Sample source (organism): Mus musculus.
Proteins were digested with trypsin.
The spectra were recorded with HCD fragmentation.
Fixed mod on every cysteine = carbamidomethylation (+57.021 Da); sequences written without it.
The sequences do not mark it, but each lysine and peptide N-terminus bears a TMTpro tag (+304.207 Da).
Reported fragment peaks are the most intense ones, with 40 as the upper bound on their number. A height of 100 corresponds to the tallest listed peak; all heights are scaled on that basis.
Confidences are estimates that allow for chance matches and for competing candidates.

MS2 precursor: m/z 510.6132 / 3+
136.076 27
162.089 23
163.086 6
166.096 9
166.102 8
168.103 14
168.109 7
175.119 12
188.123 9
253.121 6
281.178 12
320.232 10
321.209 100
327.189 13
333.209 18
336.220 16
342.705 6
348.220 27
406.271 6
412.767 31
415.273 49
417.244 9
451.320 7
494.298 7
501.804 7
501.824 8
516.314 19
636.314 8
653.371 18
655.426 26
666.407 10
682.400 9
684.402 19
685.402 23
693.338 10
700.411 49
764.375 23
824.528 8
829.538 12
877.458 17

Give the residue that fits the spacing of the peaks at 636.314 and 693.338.
A difference of 57.024 is observed; it matches glycine (G), residue mass 57.021.

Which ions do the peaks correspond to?
175.119 y1; 417.244 y3; 516.314 y4; 653.371 y5; 327.189 y5++; 636.314 b3; 693.338 b4; 764.375 b5; 877.458 b6

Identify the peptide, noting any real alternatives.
{"SEDGALHVIER": "very high, 99%"}

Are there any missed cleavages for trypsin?
There are none.

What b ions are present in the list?
b3, b4, b5 and b6.

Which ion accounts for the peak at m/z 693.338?
The peak at m/z 693.338 comes from b4, that is, the first 4 residues (SEDG), charge 1+.